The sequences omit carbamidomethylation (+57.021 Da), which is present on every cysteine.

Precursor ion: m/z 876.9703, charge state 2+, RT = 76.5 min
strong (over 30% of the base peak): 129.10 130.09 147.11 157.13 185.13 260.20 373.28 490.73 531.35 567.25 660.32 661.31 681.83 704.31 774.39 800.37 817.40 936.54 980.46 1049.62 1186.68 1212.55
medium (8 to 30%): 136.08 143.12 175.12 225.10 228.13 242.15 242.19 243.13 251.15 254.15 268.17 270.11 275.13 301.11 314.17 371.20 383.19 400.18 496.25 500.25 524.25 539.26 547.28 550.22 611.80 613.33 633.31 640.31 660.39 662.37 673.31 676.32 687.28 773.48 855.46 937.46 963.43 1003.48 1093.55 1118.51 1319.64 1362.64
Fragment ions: y1-H2O 129.10, y1-NH3 130.09, immonium Y 136.08, y1 147.11, b2 228.13, y2-H2O 242.19, internal LE 243.13, internal HI 251.15, y2 260.20, internal HH 275.13, y3 373.28, b8(2+) 490.73, y5 531.35, a5 539.26, b9(2+) 547.28, b5 567.25, b10(2+) 611.80, b11(2+) 640.31, y6 660.39, y11(2+) 662.37, a6 676.32, b12-H2O(2+) 681.83, b6 704.31, y7 773.48, b7 817.40, y8 936.54, b8 980.46, y9 1049.62, b9 1093.55, y10 1186.68, b12-H2O 1362.64
ID: [+43.0058]-ALSDHHIYLEGTLLK, very high, 99%
PTMs: carbamylation on the N-terminus | Chemical formula: C79H125N21O24 | Calculated monoisotopic mass: 1751.9206 Da | Backbone bonds with an ion: 12 of 14 | Protein's organism: Homo sapiens | Measured neutral mass: 1751.926 Da | Order taken from the database: A1-L2, S3-D4

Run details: Sample: Homo sapiens. The sample: clinical group: histologically normal; time: fetal; material: brain; extract: basic reversed-phase peptide fractionation; method: basic reversed-phase fractionation, LTQ Orbitrap Elite; fraction: 20. Protease: trypsin. The data were collected using HCD fragmentation.